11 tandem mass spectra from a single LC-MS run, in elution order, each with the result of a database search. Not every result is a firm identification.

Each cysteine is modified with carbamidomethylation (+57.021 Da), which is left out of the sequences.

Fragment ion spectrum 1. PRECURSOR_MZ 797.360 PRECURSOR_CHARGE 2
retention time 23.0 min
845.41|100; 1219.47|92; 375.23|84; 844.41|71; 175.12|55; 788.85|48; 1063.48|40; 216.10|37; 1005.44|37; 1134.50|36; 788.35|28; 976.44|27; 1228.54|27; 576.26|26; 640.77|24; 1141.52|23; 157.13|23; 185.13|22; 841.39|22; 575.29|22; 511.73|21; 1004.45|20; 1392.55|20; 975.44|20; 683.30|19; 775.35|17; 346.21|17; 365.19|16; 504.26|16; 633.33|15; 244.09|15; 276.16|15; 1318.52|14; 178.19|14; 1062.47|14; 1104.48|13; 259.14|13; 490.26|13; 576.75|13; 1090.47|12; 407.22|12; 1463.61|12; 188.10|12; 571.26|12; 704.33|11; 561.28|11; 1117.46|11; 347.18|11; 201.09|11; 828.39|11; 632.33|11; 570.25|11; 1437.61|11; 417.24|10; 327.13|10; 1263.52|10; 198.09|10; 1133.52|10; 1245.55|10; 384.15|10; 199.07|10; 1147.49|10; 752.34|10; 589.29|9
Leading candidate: LAEEESCREDVTR (confidence 0.99)
Matched intensity: 47%; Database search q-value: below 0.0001; From protein: Golgi apparatus protein 1 (GLG1, Q92896)
Fragment assignments:
157.13: a2
175.12: y1
185.13: b2
201.09: internal-AE
259.14: y2-NH3
276.16: y2
375.23: y3
490.26: y4
511.73: y8 2+
576.26: y9 2+
640.77: y10 2+
788.35: parent-H2O 2+
788.85: parent-NH3 2+
975.44: b8
1004.45: y8-H2O
1005.44: y8-NH3
1104.48: b9
1133.52: y9-H2O
1134.50: y9-NH3
1219.47: b10
1263.52: y10-NH3
1318.52: b11
1392.55: y11-NH3
1463.61: y12-NH3

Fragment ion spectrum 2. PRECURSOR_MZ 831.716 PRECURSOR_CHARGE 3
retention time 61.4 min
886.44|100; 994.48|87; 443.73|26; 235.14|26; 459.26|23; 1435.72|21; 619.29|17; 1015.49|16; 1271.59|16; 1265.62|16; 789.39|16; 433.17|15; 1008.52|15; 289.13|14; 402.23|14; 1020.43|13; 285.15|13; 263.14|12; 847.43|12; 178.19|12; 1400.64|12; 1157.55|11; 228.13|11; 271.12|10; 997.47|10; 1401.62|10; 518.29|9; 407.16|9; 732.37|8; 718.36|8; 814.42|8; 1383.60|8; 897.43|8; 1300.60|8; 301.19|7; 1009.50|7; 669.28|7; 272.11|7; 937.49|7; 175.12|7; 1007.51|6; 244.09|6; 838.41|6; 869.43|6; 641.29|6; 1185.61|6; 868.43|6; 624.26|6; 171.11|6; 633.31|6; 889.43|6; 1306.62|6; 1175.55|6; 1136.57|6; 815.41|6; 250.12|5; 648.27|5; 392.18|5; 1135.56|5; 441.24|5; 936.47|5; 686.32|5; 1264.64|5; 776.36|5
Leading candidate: CKPGYDSQGSLDGLEPGLCGPGTK (confidence 0.90)
Matched intensity: 38%; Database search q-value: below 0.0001; From protein: Interphotoreceptor matrix proteoglycan 1 (IMPG1, Q17R60)
Fragment assignments:
271.12: b2-H2O
272.11: b2-NH3
289.13: b2
402.23: y4
433.17: internal-PGYD
441.24: y5-H2O
443.73: y9 2+
459.26: y5
619.29: y6
648.27: internal-PGYDSQ
732.37: y7
789.39: y8
868.43: y9-H2O
869.43: y9-H2O iso1
886.44: y9
997.47: y10-H2O
1015.49: y10

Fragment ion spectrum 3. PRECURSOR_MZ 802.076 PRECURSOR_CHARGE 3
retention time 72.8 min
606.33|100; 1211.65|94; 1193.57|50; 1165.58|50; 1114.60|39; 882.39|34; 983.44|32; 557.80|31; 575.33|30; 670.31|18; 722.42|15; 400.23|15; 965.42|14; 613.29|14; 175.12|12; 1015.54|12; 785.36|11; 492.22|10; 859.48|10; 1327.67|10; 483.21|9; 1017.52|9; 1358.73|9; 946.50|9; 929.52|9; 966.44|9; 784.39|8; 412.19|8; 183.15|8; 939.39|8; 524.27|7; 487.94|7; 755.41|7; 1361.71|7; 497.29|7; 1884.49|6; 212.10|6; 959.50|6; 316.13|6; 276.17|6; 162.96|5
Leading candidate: RQPCAGPDTPIPPASHFSLSLR (confidence 0.90)
Matched intensity: 71%; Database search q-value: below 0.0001; From protein: Inositol polyphosphate 5-phosphatase K (INPP5K, Q9BT40)
Fragment assignments:
175.12: y1
483.21: b9-H2O 2+
492.22: b9 2+
524.27: internal-PDTPI
557.80: y10 2+
606.33: y11 2+
613.29: b5
670.31: b6
722.42: y6
859.48: y7
882.39: b8
965.42: b9-H2O
983.44: b9
1114.60: y10
1165.58: a11
1193.57: b11
1211.65: y11

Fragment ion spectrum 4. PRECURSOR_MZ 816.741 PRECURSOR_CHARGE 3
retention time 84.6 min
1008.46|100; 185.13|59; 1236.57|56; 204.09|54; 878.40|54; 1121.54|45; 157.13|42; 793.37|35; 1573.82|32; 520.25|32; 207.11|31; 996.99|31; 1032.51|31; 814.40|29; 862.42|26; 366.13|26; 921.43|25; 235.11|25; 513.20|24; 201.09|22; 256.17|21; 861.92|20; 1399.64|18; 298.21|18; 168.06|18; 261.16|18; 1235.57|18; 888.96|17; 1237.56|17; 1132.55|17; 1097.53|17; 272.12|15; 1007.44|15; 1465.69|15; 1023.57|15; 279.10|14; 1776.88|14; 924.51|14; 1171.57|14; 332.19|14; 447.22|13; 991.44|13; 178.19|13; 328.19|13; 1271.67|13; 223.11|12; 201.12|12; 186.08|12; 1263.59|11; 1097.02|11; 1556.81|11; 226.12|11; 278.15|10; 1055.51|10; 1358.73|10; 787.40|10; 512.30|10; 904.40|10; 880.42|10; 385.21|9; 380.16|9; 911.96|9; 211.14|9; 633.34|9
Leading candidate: LAAEAGNVTRPPTDLSFNFDANK (confidence 0.90)
Matched intensity: 26%; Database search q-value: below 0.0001; From protein: Dystrobrevin beta (DTNB, O60941)
Fragment assignments:
157.13: a2
185.13: b2
256.17: b3
261.16: y2
272.12: internal-AAE
332.19: y3
385.21: b4
447.22: y4
861.92: y15 2+
862.42: y15 2+ iso1
996.99: y18 2+
1032.51: y19 2+
1055.51: y9
1097.02: y20 2+
1132.55: y21 2+
1465.69: y13

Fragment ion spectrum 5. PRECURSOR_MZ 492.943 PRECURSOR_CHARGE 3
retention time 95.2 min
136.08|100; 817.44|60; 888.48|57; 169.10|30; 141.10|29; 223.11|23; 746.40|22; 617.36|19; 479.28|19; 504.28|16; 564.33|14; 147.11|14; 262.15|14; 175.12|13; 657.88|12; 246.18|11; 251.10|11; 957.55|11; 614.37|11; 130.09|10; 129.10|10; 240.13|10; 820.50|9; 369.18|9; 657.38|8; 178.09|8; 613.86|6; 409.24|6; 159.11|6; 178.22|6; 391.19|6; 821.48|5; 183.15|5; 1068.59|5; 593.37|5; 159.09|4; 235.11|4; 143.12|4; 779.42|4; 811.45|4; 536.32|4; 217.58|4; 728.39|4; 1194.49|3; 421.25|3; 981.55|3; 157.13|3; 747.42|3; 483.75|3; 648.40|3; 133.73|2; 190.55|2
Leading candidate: YSVGIHNLLAYVK (confidence 0.99)
Matched intensity: 42%; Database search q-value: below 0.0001; From protein: Antiviral innate immune response effector IFIT1 (IFIT1, P09914)
Fragment assignments:
129.10: y1-H2O
130.09: y1-NH3
136.08: imm Y
147.11: y1
223.11: a2
246.18: y2
251.10: b2
409.24: y3
479.28: y8 2+
564.33: y10 2+
593.37: y5
613.86: y11 2+
657.38: y12 2+
657.88: y12 2+ iso1
820.50: y7
957.55: y8
1068.59: b10

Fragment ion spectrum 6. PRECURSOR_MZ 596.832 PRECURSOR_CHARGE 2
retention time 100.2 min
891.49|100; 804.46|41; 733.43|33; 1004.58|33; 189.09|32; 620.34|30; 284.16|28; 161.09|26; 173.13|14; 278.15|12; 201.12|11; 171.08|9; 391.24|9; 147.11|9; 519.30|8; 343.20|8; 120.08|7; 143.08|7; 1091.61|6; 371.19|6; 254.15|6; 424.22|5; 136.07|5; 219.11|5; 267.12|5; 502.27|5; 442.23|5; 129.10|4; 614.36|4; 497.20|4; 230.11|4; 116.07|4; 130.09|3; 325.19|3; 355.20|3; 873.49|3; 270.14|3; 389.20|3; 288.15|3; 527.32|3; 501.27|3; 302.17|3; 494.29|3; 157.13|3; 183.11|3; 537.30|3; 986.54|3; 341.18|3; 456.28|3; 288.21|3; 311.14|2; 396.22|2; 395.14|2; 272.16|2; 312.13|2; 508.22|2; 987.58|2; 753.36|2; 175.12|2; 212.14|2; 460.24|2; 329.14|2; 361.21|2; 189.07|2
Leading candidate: TSLSALTQLMK (confidence 0.99)
Matched intensity: 84%; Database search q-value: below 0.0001; From protein: Syntaxin-binding protein 3 (STXBP3, O00186)
Fragment assignments:
129.10: y1-H2O
130.09: y1-NH3
147.11: y1
161.09: a2
171.08: b2-H2O
173.13: internal-SL-CO
183.11: internal-SL-H2O
189.09: b2
201.12: internal-SL
230.11: internal-TQ
254.15: internal-LSA-H2O
270.14: internal-SLS-H2O
272.16: internal-LSA
278.15: y2
284.16: b3-H2O
288.15: internal-SLS
302.17: b3
325.19: internal-LTQ-H2O
343.20: internal-LTQ
361.21: a4
371.19: b4-H2O
389.20: b4
391.24: y3
442.23: b5-H2O
456.28: internal-LTQL
460.24: b5
502.27: y4-NH3
519.30: y4
537.30: y10-H2O 2+
620.34: y5
733.43: y6
804.46: y7
873.49: y8-H2O
891.49: y8
1004.58: y9
1091.61: y10

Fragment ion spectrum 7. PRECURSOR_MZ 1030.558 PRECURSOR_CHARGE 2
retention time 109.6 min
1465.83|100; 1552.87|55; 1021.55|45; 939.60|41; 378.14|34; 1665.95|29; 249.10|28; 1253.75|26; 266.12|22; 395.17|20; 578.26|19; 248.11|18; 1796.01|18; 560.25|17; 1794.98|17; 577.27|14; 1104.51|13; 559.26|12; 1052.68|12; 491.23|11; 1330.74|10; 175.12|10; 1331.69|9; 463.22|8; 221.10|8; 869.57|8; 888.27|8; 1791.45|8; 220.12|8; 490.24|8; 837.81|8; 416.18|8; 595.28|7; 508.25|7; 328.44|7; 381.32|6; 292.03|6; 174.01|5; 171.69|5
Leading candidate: QHELSPDSNLPVQLLTIR (confidence 0.90)
Matched intensity: 73%; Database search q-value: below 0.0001; From protein: E3 ubiquitin-protein ligase TM129 (TMEM129, A0AVI4)
Fragment assignments:
175.12: y1
248.11: b2-H2O
249.10: b2-NH3
266.12: b2
378.14: b3-NH3
395.17: b3
490.24: b4-H2O
491.23: b4-NH3
508.25: b4
577.27: b5-H2O
578.26: b5-NH3
595.28: b5
939.60: y8
1021.55: parent-H2O 2+
1052.68: y9
1253.75: y11
1465.83: y13
1552.87: y14
1665.95: y15

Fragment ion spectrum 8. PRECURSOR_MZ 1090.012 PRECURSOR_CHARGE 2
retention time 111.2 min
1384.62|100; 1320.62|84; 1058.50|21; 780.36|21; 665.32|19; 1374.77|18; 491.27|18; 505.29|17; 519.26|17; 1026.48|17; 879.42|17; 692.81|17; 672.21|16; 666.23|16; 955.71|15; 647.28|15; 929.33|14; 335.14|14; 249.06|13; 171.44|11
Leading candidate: IYFGSNIPNM(+15.99)FVDSSCALK (confidence 0.90)
Matched intensity: 61%; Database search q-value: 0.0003; From protein: Erlin-1 (ERLIN1, O75477)
Fragment assignments:
491.27: y4
665.32: y6
692.81: y12 2+
780.36: y7
879.42: y8
1026.48: y9
1320.62: y12-CH4SO
1384.62: y12

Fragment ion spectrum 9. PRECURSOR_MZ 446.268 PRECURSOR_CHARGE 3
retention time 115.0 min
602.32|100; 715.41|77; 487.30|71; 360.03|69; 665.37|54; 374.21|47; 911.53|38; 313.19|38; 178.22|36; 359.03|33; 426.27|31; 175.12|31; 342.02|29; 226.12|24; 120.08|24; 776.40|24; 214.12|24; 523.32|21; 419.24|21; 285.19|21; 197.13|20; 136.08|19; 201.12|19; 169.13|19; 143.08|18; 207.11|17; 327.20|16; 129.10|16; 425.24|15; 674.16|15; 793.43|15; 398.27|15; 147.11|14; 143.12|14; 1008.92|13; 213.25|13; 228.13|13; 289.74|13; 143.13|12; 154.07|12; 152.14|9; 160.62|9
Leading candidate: AAAVLPVLDLAQR (confidence 0.99)
Matched intensity: 50%; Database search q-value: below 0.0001; From protein: NADH dehydrogenase [ubiquinone] flavoprotein 2, mitochondrial (NDUFV2, P19404)
Fragment assignments:
143.08: b2
169.13: internal-PV-CO
175.12: y1
197.13: internal-PV
214.12: b3
285.19: a4
313.19: b4
374.21: y3
425.24: internal-PVLD
426.27: b5
487.30: y4
523.32: b6
602.32: y5
715.41: y6
911.53: y8

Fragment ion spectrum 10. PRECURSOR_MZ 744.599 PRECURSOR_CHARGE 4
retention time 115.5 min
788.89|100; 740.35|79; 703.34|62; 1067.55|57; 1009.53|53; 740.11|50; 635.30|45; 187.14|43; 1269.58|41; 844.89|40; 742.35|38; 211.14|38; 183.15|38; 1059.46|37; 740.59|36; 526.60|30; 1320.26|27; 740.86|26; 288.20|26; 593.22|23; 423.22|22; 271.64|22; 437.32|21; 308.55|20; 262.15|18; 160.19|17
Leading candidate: EPGFHFESMLSHPPIPIADMAEHTER (confidence 0.60)
Fragment assignments:
183.15: internal-PI-CO
211.14: internal-PI
271.64: y4 2+
635.30: y11 2+
740.11: parent-H2O 4+
740.35: parent-NH3 4+
742.35: y6
788.89: y14 2+
844.89: b15-H2O 2+
1059.46: y9
1269.58: y11

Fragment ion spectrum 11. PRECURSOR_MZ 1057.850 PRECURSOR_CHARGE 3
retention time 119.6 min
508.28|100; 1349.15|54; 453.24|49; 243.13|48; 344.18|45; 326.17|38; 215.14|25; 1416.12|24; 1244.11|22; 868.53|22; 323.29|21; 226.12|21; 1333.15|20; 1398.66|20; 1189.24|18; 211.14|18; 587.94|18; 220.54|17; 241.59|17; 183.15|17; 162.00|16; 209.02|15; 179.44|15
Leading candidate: LETMPLYLEDDIRPDIKDDIYDPTYK (confidence 0.60)
Fragment assignments:
211.14: internal-PL
215.14: a2
243.13: b2
326.17: b3-H2O
344.18: b3
508.28: y4
1244.11: y20 2+
1349.15: y22 2+

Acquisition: The sample was taken from Homo sapiens. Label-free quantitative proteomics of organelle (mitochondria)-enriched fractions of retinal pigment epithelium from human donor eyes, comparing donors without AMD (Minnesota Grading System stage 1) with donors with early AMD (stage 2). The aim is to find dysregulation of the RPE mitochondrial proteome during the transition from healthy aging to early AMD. Conditions of this sample: material: retinal pigment epithelium, organelle-enriched fraction; clinical group: early AMD (Minnesota Grading System stage 2). Enzyme used for proteolysis: trypsin. Spectra were acquired on Orbitrap Fusion Lumos.